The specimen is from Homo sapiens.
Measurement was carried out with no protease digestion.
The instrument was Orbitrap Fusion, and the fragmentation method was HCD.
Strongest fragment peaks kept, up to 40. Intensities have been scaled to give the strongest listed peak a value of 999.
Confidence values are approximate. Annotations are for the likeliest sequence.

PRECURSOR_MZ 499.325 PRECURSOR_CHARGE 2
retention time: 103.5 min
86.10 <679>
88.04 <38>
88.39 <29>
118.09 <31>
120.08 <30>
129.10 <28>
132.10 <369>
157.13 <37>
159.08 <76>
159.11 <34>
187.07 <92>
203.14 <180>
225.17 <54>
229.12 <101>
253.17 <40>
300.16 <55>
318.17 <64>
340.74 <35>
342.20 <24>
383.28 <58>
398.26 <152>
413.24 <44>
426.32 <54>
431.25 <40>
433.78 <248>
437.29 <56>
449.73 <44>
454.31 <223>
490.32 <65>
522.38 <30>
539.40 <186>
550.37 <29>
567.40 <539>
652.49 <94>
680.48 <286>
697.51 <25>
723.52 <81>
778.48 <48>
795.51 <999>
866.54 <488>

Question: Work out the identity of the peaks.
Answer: imm. L/I 86.10, imm. D 88.04, y1 132.10, DA-CO internal 159.08, DA internal 187.07, y2 203.14, LD internal 229.12, b2-NH3 253.17, y3-H2O 300.16, y3 318.17, b6++ 340.74, LLD internal 342.20, b3 383.28, b7++ 398.26, y4-H2O 413.24, a4 426.32, y4 431.25, b8++ 433.78, b4-NH3 437.29, b4 454.31, prec-H2O++ 490.32, a5 539.40, b5-NH3 550.37, b5 567.40, a6 652.49, b6 680.48, b7-NH3 778.48, b7 795.51, b8 866.54

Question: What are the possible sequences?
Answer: RLLALLDAL
Conf.: 99%
Runners-up: none found

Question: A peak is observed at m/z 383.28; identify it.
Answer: The peak at m/z 383.28 is the ion b3, which here means the first 3 residues (RLL), charge 1+.

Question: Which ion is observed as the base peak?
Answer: The ion b7 gives the peak at m/z 795.51; it corresponds to the first 7 residues (RLLALLD), charge 1+.

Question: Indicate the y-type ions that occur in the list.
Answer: y1, y2, y3 and y4.

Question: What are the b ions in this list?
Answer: b3, b4, b5, b6, b7 and b8.